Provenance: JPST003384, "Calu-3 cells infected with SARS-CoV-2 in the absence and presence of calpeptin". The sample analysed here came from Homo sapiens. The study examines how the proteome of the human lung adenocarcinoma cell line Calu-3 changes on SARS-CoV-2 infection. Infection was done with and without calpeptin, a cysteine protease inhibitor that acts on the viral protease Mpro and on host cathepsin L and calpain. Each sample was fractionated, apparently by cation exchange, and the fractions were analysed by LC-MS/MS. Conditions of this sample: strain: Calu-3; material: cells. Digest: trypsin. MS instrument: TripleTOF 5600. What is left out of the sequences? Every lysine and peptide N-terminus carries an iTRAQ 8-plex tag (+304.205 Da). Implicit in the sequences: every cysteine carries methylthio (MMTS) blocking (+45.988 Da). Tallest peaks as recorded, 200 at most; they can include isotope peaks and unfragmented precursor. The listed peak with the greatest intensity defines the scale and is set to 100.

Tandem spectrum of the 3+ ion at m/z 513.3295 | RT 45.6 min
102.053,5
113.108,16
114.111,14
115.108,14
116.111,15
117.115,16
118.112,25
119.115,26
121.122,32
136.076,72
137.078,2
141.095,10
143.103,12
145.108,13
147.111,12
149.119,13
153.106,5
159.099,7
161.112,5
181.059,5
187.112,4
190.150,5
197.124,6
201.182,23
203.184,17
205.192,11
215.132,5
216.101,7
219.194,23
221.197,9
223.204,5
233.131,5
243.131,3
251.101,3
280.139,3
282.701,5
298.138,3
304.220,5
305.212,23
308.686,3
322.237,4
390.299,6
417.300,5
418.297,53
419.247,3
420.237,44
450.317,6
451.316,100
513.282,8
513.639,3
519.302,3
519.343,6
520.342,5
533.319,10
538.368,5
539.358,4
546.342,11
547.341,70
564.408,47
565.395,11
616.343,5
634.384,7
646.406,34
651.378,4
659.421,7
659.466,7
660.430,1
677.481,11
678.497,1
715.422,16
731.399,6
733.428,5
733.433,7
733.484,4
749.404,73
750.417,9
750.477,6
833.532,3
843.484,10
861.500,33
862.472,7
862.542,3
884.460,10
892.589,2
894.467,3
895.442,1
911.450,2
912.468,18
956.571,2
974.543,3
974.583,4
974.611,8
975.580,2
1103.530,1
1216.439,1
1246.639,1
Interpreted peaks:
  451.32 y1 +K
  564.41 y2 +L
  282.70 y2 2+
  677.48 y3 +L
  892.59 y5 +SQ
  418.30 b1 +I
  547.34 b2 +E
  646.41 b3 +V
  733.43 b4 +S
  861.50 b5 +Q
  974.58 b6 +L
  974.61 y6-NH3
  715.42 b4-H2O
  843.48 b5-H2O
  956.57 b6-H2O
  390.30 a1
  519.34 a2
  305.21 tag ion
  113.11 tag reporter
  114.11 tag reporter
  115.11 tag reporter
  116.11 tag reporter
  117.12 tag reporter
  118.11 tag reporter
  119.12 tag reporter
  121.12 tag reporter
  975.58 b6 isotope
Interpretation: IEVSQLLK (about even, 50%); or LEVSQILK (about even, 50%)
Leucine and isoleucine cannot be told apart here.